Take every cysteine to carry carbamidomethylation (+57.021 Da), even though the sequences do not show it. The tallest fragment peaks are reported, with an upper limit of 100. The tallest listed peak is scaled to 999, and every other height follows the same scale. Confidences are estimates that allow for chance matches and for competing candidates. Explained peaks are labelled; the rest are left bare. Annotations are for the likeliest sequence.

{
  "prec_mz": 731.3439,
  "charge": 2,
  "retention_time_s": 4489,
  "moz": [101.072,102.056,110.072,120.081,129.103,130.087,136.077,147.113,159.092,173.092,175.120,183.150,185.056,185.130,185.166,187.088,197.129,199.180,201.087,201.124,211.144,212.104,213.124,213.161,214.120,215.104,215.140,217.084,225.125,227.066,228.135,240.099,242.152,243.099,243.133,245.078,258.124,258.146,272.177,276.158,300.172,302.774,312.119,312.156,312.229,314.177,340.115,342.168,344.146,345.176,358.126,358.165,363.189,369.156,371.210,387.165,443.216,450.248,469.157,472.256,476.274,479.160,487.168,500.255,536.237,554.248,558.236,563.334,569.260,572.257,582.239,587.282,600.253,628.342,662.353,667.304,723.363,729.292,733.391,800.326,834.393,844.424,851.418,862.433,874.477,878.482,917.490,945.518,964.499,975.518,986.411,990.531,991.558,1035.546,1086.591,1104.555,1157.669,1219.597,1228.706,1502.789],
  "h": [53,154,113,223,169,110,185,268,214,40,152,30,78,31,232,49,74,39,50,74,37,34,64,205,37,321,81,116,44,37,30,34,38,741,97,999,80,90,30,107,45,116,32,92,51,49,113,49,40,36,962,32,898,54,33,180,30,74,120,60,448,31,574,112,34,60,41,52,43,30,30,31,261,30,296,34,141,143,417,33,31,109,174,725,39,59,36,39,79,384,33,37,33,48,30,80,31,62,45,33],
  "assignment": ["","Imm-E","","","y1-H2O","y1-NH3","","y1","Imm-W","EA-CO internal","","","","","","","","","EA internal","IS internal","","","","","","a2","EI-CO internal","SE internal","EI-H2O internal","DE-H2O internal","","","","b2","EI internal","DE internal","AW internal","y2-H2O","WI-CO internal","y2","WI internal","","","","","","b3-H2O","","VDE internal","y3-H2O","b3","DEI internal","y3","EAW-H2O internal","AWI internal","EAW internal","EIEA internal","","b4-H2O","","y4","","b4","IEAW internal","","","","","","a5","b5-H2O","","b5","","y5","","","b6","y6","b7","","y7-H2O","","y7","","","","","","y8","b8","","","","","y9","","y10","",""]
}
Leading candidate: [+27.9949]-DVDEIEAWISEK (confidence 0.85)
Molecular formula: C64H96N14O25
Calculated monoisotopic mass: 1460.6671 Da
Mass error: +4.2 ppm
Backbone bonds with an ion: 10 of 11
Measured neutral mass: 1460.673 Da
Residues whose order the peaks leave open: D1-V2

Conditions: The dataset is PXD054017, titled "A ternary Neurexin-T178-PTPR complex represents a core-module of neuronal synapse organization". The study covers Mus musculus and Rattus norvegicus. Protease: trypsin. The technique used to fragment the peptides was HCD.